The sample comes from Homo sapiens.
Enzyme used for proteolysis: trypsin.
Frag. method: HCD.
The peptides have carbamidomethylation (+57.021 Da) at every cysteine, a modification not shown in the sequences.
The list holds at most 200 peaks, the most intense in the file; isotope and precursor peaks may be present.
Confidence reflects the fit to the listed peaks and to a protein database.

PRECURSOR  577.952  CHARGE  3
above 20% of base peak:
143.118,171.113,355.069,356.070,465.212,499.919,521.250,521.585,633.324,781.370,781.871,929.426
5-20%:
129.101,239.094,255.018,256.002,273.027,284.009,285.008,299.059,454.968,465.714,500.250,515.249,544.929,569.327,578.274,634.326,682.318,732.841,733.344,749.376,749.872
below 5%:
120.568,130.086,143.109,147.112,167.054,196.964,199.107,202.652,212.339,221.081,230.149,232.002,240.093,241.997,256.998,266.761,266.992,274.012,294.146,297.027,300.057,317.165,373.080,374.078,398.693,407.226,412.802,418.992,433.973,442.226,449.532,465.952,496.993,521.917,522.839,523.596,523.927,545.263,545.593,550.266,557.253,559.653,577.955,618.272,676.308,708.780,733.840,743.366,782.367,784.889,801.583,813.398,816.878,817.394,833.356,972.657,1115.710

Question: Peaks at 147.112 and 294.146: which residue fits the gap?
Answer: The gap amounts to 147.034; the matching residue is methionine (M) with oxidation at residue mass 147.035.

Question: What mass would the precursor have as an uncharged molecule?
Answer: It is 1730.834 Da, since (m/z − 1.00728) × 3 gives that value.

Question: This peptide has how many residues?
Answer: The peptide has 15 residues.

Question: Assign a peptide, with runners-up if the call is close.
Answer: VAPTKDDKEDPELM(ox)K, secure

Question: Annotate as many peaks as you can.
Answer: 129.101 is y1-18 | 130.086 is y1-17 | 143.118 is a2 | 147.112 is y1 | 171.113 is b2 | 230.149 is y2-64 | 294.146 is y2 | 317.165 is y5(2+) | 407.226 is y3 | 442.226 is int PTKD | 521.250 is y13(3+) | 521.585 is y13(3+) 13C | 521.917 is y13(3+) 13C2 | 544.929 is y14(3+) | 545.263 is y14(3+) 13C | 545.593 is y14(3+) 13C2 | 550.266 is b10(2+) | 557.253 is int PTKDD | 569.327 is y5-64 | 618.272 is y10(2+) | 633.324 is y5 | 634.326 is y5 13C | 682.318 is y11(2+) | 732.841 is y12(2+) | 733.344 is y12(2+) 13C | 733.840 is y12(2+) 13C2 | 781.370 is y13(2+) | 781.871 is y13(2+) 13C | 782.367 is y13(2+) 13C2 | 784.889 is y14-64(2+) | 813.398 is y7-64 | 816.878 is y14(2+)